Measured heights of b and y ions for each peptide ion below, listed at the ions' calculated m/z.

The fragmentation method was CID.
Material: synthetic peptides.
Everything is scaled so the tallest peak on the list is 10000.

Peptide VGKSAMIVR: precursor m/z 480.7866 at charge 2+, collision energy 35
m/z = 157.097; rel = 223; ann = b2
m/z = 175.119; rel = 800; ann = y1
m/z = 222.134; rel = 94; ann = b5(2+)
m/z = 274.187; rel = 500; ann = y2
m/z = 285.192; rel = 1175; ann = b3
m/z = 295.178; rel = 52; ann = y5(2+)
m/z = 338.694; rel = 146; ann = y6(2+)
m/z = 344.197; rel = 188; ann = b7(2+)
m/z = 372.224; rel = 1534; ann = b4
m/z = 387.271; rel = 863; ann = y3
m/z = 393.731; rel = 597; ann = b8(2+)
m/z = 402.742; rel = 5366; ann = y7(2+)
m/z = 431.252; rel = 6230; ann = y8(2+)
m/z = 443.261; rel = 1013; ann = b5
m/z = 518.312; rel = 1792; ann = y4
m/z = 574.302; rel = 615; ann = b6
m/z = 589.349; rel = 3779; ann = y5
m/z = 676.381; rel = 10000; ann = y6
m/z = 687.386; rel = 621; ann = b7
m/z = 786.454; rel = 844; ann = b8
m/z = 804.476; rel = 458; ann = y7
m/z = 861.497; rel = 493; ann = y8

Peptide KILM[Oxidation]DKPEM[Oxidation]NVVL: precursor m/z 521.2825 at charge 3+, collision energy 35
m/z = 178.139; rel = 2; ann = b3(2+)
m/z = 231.170; rel = 133; ann = y2
m/z = 242.186; rel = 44; ann = b2
m/z = 309.170; rel = 13; ann = b5(2+)
m/z = 330.239; rel = 102; ann = y3
m/z = 355.270; rel = 29; ann = b3
m/z = 373.217; rel = 45; ann = b6(2+)
m/z = 421.744; rel = 125; ann = b7(2+)
m/z = 473.257; rel = 59; ann = y8(2+)
m/z = 486.265; rel = 189; ann = b8(2+)
m/z = 502.306; rel = 239; ann = b4
m/z = 604.289; rel = 36; ann = y10(2+)
m/z = 616.804; rel = 59; ann = b10(2+)
m/z = 617.333; rel = 51; ann = b5
m/z = 666.339; rel = 2157; ann = b11(2+)
m/z = 715.873; rel = 10000; ann = b12(2+)
m/z = 720.360; rel = 15; ann = y6
m/z = 745.428; rel = 32; ann = b6
m/z = 817.412; rel = 32; ann = y7
m/z = 842.480; rel = 257; ann = b7
m/z = 945.507; rel = 11; ann = y8
m/z = 971.523; rel = 11; ann = b8
m/z = 1060.534; rel = 6; ann = y9
m/z = 1118.558; rel = 1; ann = b9

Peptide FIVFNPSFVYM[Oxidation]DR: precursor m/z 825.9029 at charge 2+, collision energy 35
m/z = 261.160; rel = 543; ann = b2
m/z = 290.146; rel = 102; ann = y2
m/z = 360.228; rel = 539; ann = b3
m/z = 437.181; rel = 323; ann = y3
m/z = 467.210; rel = 553; ann = y7(2+)
m/z = 507.297; rel = 550; ann = b4
m/z = 515.737; rel = 737; ann = y8(2+)
m/z = 600.245; rel = 2201; ann = y4
m/z = 621.340; rel = 1963; ann = b5
m/z = 646.292; rel = 2129; ann = y10(2+)
m/z = 695.827; rel = 1797; ann = y11(2+)
m/z = 699.313; rel = 1836; ann = y5
m/z = 718.392; rel = 601; ann = b6
m/z = 752.369; rel = 620; ann = y12(2+)
m/z = 805.424; rel = 1940; ann = b7
m/z = 846.381; rel = 3481; ann = y6
m/z = 933.413; rel = 503; ann = y7
m/z = 952.493; rel = 565; ann = b8
m/z = 1030.466; rel = 10000; ann = y8
m/z = 1051.561; rel = 453; ann = b9
m/z = 1144.509; rel = 3152; ann = y9
m/z = 1291.578; rel = 1821; ann = y10
m/z = 1361.660; rel = 205; ann = b11
m/z = 1390.646; rel = 1021; ann = y11
m/z = 1476.687; rel = 265; ann = b12
m/z = 1503.730; rel = 552; ann = y12

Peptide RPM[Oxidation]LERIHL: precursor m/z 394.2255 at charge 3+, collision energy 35
m/z = 132.102; rel = 504; ann = y1
m/z = 191.626; rel = 6; ann = y3(2+)
m/z = 201.102; rel = 106; ann = b3(2+)
m/z = 254.161; rel = 587; ann = b2
m/z = 269.161; rel = 490; ann = y2
m/z = 269.677; rel = 490; ann = y4(2+)
m/z = 334.198; rel = 57; ann = y5(2+)
m/z = 382.245; rel = 196; ann = y3
m/z = 400.216; rel = 580; ann = b6(2+)
m/z = 401.197; rel = 185; ann = b3
m/z = 456.758; rel = 839; ann = b7(2+)
m/z = 464.258; rel = 469; ann = y7(2+)
m/z = 512.784; rel = 227; ann = y8(2+)
m/z = 514.281; rel = 89; ann = b4
m/z = 525.287; rel = 10000; ann = b8(2+)
m/z = 538.346; rel = 130; ann = y4
m/z = 643.323; rel = 112; ann = b5
m/z = 667.389; rel = 59; ann = y5
m/z = 780.473; rel = 25; ann = y6
m/z = 799.424; rel = 7; ann = b6
m/z = 912.508; rel = 7; ann = b7
m/z = 927.508; rel = 6; ann = y7

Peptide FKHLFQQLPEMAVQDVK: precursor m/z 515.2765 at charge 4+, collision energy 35
m/z = 147.113; rel = 53; ann = y1
m/z = 176.109; rel = 13; ann = b4(3+)
m/z = 181.108; rel = 14; ann = y3(2+)
m/z = 207.118; rel = 28; ann = b3(2+)
m/z = 225.132; rel = 23; ann = b5(3+)
m/z = 245.137; rel = 204; ann = y4(2+)
m/z = 246.181; rel = 689; ann = y2
m/z = 276.171; rel = 68; ann = b2
m/z = 294.671; rel = 950; ann = y5(2+)
m/z = 310.505; rel = 32; ann = b7(3+)
m/z = 330.190; rel = 1677; ann = y6(2+)
m/z = 337.195; rel = 23; ann = b5(2+)
m/z = 348.199; rel = 118; ann = b8(3+)
m/z = 361.208; rel = 453; ann = y3
m/z = 380.550; rel = 251; ann = b9(3+)
m/z = 395.710; rel = 1240; ann = y7(2+)
m/z = 401.224; rel = 124; ann = b6(2+)
m/z = 413.230; rel = 135; ann = b3
m/z = 423.564; rel = 1619; ann = b10(3+)
m/z = 460.231; rel = 94; ann = y8(2+)
m/z = 465.253; rel = 390; ann = b7(2+)
m/z = 467.245; rel = 1437; ann = b11(3+)
m/z = 489.267; rel = 3887; ann = y4
m/z = 508.758; rel = 520; ann = y9(2+)
m/z = 521.795; rel = 1306; ann = b8(2+)
m/z = 526.314; rel = 78; ann = b4
m/z = 566.633; rel = 58; ann = b14(3+)
m/z = 570.322; rel = 315; ann = b9(2+)
m/z = 588.335; rel = 4285; ann = y5
m/z = 604.975; rel = 1278; ann = b15(3+)
m/z = 629.329; rel = 219; ann = y11(2+)
m/z = 634.843; rel = 10000; ann = b10(2+)
m/z = 637.677; rel = 175; ann = y16(3+)
m/z = 637.998; rel = 175; ann = b16(3+)
m/z = 659.372; rel = 3999; ann = y6
m/z = 673.382; rel = 285; ann = b5
m/z = 693.358; rel = 40; ann = y12(2+)
m/z = 700.363; rel = 6895; ann = b11(2+)
m/z = 735.882; rel = 7065; ann = b12(2+)
m/z = 766.893; rel = 13; ann = y13(2+)
m/z = 785.416; rel = 636; ann = b13(2+)
m/z = 790.413; rel = 732; ann = y7
m/z = 801.441; rel = 80; ann = b6
m/z = 823.435; rel = 13; ann = y14(2+)
m/z = 849.445; rel = 31; ann = b14(2+)
m/z = 891.964; rel = 3; ann = y15(2+)
m/z = 906.959; rel = 321; ann = b15(2+)
m/z = 919.455; rel = 33; ann = y8
m/z = 929.499; rel = 11; ann = b7
m/z = 956.011; rel = 8; ann = y16(2+)
m/z = 956.493; rel = 21; ann = b16(2+)
m/z = 1016.508; rel = 53; ann = y9
m/z = 1042.583; rel = 44; ann = b8

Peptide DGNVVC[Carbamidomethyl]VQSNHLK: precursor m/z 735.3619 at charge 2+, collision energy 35
m/z = 260.197; rel = 338; ann = y2
m/z = 287.099; rel = 1655; ann = b3
m/z = 386.167; rel = 1807; ann = b4
m/z = 397.256; rel = 457; ann = y3
m/z = 413.233; rel = 60; ann = y7(2+)
m/z = 485.235; rel = 916; ann = b5
m/z = 493.248; rel = 275; ann = y8(2+)
m/z = 511.299; rel = 582; ann = y4
m/z = 542.782; rel = 975; ann = y9(2+)
m/z = 592.316; rel = 978; ann = y10(2+)
m/z = 598.331; rel = 2184; ann = y5
m/z = 605.767; rel = 126; ann = b11(2+)
m/z = 645.266; rel = 540; ann = b6
m/z = 649.338; rel = 463; ann = y11(2+)
m/z = 662.309; rel = 107; ann = b12(2+)
m/z = 677.848; rel = 2954; ann = y12(2+)
m/z = 726.389; rel = 5308; ann = y6
m/z = 744.334; rel = 233; ann = b7
m/z = 825.458; rel = 2130; ann = y7
m/z = 872.393; rel = 418; ann = b8
m/z = 959.425; rel = 235; ann = b9
m/z = 985.488; rel = 10000; ann = y8
m/z = 1073.468; rel = 87; ann = b10
m/z = 1084.557; rel = 6782; ann = y9
m/z = 1183.625; rel = 383; ann = y10
m/z = 1210.527; rel = 603; ann = b11
m/z = 1297.668; rel = 9; ann = y11
m/z = 1323.611; rel = 867; ann = b12
m/z = 1354.690; rel = 3; ann = y12

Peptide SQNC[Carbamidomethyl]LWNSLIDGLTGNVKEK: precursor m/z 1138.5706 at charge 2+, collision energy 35
m/z = 330.141; rel = 34; ann = b3
m/z = 404.250; rel = 576; ann = y3
m/z = 490.171; rel = 390; ann = b4
m/z = 503.319; rel = 387; ann = y4
m/z = 587.327; rel = 333; ann = y11(2+)
m/z = 603.255; rel = 423; ann = b5
m/z = 617.362; rel = 272; ann = y5
m/z = 674.383; rel = 1097; ann = y6
m/z = 687.385; rel = 172; ann = y13(2+)
m/z = 744.407; rel = 238; ann = y14(2+)
m/z = 775.431; rel = 2413; ann = y7
m/z = 789.335; rel = 650; ann = b6
m/z = 837.446; rel = 330; ann = y15(2+)
m/z = 888.515; rel = 637; ann = y8
m/z = 903.378; rel = 573; ann = b7
m/z = 945.536; rel = 10000; ann = y9
m/z = 990.410; rel = 400; ann = b8
m/z = 1031.025; rel = 3000; ann = y18(2+)
m/z = 1060.563; rel = 3604; ann = y10
m/z = 1095.055; rel = 252; ann = y19(2+)
m/z = 1103.494; rel = 743; ann = b9
m/z = 1173.647; rel = 1669; ann = y11
m/z = 1216.578; rel = 640; ann = b10
m/z = 1286.731; rel = 1053; ann = y12
m/z = 1331.605; rel = 1744; ann = b11
m/z = 1373.763; rel = 1383; ann = y13
m/z = 1388.626; rel = 203; ann = b12
m/z = 1487.806; rel = 1641; ann = y14
m/z = 1501.710; rel = 209; ann = b13
m/z = 1602.758; rel = 166; ann = b14
m/z = 1659.780; rel = 159; ann = b15
m/z = 1673.886; rel = 792; ann = y15
m/z = 1786.970; rel = 242; ann = y16
m/z = 1872.891; rel = 137; ann = b17
m/z = 1947.000; rel = 34; ann = y17

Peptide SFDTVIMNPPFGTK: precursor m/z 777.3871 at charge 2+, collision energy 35
m/z = 235.108; rel = 56; ann = b2
m/z = 248.160; rel = 31; ann = y2
m/z = 305.182; rel = 302; ann = y3
m/z = 350.135; rel = 419; ann = b3
m/z = 446.223; rel = 62; ann = y8(2+)
m/z = 451.182; rel = 406; ann = b4
m/z = 452.250; rel = 1298; ann = y4
m/z = 502.765; rel = 98; ann = y9(2+)
m/z = 549.303; rel = 831; ann = y5
m/z = 550.251; rel = 1836; ann = b5
m/z = 552.299; rel = 57; ann = y10(2+)
m/z = 602.823; rel = 146; ann = y11(2+)
m/z = 646.356; rel = 10000; ann = y6
m/z = 660.337; rel = 221; ann = y12(2+)
m/z = 663.335; rel = 1678; ann = b6
m/z = 760.399; rel = 4978; ann = y7
m/z = 794.375; rel = 930; ann = b7
m/z = 891.439; rel = 6494; ann = y8
m/z = 908.418; rel = 3550; ann = b8
m/z = 1004.523; rel = 6729; ann = y9
m/z = 1005.471; rel = 3286; ann = b9
m/z = 1102.524; rel = 1013; ann = b10
m/z = 1103.592; rel = 949; ann = y10
m/z = 1204.639; rel = 289; ann = y11
m/z = 1249.592; rel = 437; ann = b11
m/z = 1306.614; rel = 88; ann = b12
m/z = 1319.666; rel = 213; ann = y12
m/z = 1407.661; rel = 579; ann = b13

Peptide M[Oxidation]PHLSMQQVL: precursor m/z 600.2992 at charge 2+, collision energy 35
m/z = 231.170; rel = 407; ann = y2
m/z = 245.095; rel = 94; ann = b2
m/z = 291.639; rel = 4; ann = b5(2+)
m/z = 357.159; rel = 7; ann = b6(2+)
m/z = 359.229; rel = 100; ann = y3
m/z = 382.154; rel = 68; ann = b3
m/z = 421.188; rel = 553; ann = b7(2+)
m/z = 478.255; rel = 1724; ann = y8(2+)
m/z = 485.218; rel = 2416; ann = b8(2+)
m/z = 487.287; rel = 382; ann = y4
m/z = 495.238; rel = 28; ann = b4
m/z = 526.781; rel = 549; ann = y9(2+)
m/z = 534.752; rel = 10000; ann = b9(2+)
m/z = 582.270; rel = 1646; ann = b5
m/z = 618.328; rel = 17; ann = y5
m/z = 705.360; rel = 7; ann = y6
m/z = 713.311; rel = 269; ann = b6
m/z = 841.370; rel = 309; ann = b7
m/z = 969.428; rel = 1210; ann = b8
m/z = 1052.556; rel = 42; ann = y9
m/z = 1068.496; rel = 202; ann = b9

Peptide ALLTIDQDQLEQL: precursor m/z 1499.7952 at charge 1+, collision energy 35
m/z = 502.287; rel = 78; ann = y4
m/z = 512.344; rel = 195; ann = b5
m/z = 627.371; rel = 248; ann = b6
m/z = 630.346; rel = 306; ann = y5
m/z = 745.373; rel = 205; ann = y6
m/z = 755.430; rel = 676; ann = b7
m/z = 870.457; rel = 1504; ann = b8
m/z = 873.431; rel = 964; ann = y7
m/z = 988.458; rel = 1403; ann = y8
m/z = 998.515; rel = 2869; ann = b9
m/z = 1101.542; rel = 577; ann = y9
m/z = 1111.599; rel = 5586; ann = b10
m/z = 1202.590; rel = 1200; ann = y10
m/z = 1240.642; rel = 6445; ann = b11
m/z = 1315.674; rel = 1409; ann = y11
m/z = 1368.701; rel = 10000; ann = b12
m/z = 1428.758; rel = 167; ann = y12